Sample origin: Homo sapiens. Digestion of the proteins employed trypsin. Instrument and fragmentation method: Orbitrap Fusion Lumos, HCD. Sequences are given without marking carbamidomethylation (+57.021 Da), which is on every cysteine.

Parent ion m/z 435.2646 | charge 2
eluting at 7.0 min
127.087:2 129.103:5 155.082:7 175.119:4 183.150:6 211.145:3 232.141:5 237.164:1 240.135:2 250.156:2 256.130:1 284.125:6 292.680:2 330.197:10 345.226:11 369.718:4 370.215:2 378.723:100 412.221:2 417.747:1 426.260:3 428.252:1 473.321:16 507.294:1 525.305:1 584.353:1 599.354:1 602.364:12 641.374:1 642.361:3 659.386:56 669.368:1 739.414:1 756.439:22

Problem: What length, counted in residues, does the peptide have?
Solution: Its length is 8 residues.

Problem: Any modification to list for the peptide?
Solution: No modifications to list.

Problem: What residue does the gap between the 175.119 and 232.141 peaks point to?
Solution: They sit 57.022 apart, and that matches glycine (G) (residue mass 57.021).

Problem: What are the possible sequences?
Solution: LPGEKLGR
Posterior probability: 0.99

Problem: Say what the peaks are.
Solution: 127.087 PG-CO internal; 155.082 PG internal; 175.119 y1; 183.150 a2; 211.145 b2; 232.141 y2; 237.164 y4^2; 250.156 b3-H2O; 284.125 PGE internal; 292.680 y5-H2O^2; 330.197 y6^2; 345.226 y3; 369.718 y7-H2O^2; 378.723 y7^2; 412.221 PGEK internal; 426.260 p-H2O^2; 428.252 GEKL internal; 473.321 y4; 507.294 b5-H2O; 525.305 b5; 584.353 y5-H2O; 602.364 y5; 641.374 y6-H2O; 642.361 y6-NH3; 659.386 y6; 739.414 y7-NH3; 756.439 y7

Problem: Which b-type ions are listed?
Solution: b2 and b5.

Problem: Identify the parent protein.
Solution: Bromodomain-containing protein 4 (BRD4, O60885), residues 625 to 632 (other genes whose proteins hold it: 2).